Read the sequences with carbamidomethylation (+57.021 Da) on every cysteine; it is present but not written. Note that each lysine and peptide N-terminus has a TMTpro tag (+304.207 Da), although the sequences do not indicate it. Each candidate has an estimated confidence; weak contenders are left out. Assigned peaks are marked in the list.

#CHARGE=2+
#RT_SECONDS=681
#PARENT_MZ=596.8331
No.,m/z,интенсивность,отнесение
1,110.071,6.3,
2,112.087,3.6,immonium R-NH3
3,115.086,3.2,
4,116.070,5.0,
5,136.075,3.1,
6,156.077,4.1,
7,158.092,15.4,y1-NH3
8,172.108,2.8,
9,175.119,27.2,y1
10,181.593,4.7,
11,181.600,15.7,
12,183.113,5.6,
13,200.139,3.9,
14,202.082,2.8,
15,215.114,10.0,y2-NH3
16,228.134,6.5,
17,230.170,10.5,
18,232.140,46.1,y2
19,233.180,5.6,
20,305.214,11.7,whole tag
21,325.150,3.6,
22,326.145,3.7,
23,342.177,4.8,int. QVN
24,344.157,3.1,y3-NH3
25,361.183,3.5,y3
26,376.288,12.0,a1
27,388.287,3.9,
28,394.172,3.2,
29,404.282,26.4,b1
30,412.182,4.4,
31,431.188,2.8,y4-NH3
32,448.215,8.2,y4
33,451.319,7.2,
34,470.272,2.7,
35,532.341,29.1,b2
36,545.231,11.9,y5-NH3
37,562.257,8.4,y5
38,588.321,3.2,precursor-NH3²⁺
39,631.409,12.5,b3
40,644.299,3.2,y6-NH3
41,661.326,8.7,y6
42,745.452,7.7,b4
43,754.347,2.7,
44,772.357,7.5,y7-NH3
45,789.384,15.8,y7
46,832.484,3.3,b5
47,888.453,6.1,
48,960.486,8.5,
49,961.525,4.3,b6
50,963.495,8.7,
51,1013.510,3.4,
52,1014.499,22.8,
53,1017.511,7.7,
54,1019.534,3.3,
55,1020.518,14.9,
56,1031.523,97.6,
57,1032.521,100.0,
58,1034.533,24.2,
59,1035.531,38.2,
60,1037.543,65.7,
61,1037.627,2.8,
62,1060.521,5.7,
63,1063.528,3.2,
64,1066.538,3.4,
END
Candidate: VQVNSEGR, 0.99
Chemical formula: C43[13C]7H86N14[15N]2O17 | Theoretical neutral mass: 1191.6532 Da | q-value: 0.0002 | Protein match: Pyridine nucleotide-disulfide oxidoreductase domain-containing protein 2 (Pyroxd2, Q3U4I7) | Residues the ladder does not order: none

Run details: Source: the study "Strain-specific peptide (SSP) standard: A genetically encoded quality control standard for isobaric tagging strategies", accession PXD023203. Species of origin: Mus musculus. The sample: material: liver; mixed channels: liver from 8 mouse strains (129S1/SvImJ, A/J, C57BL/6J, CAST/EiJ, NOD/ShiLtJ, NZO/HlLtJ, PWK/PhJ, WSB/EiJ). Protease: trypsin. Which instrument and fragmentation? Orbitrap Eclipse and HCD.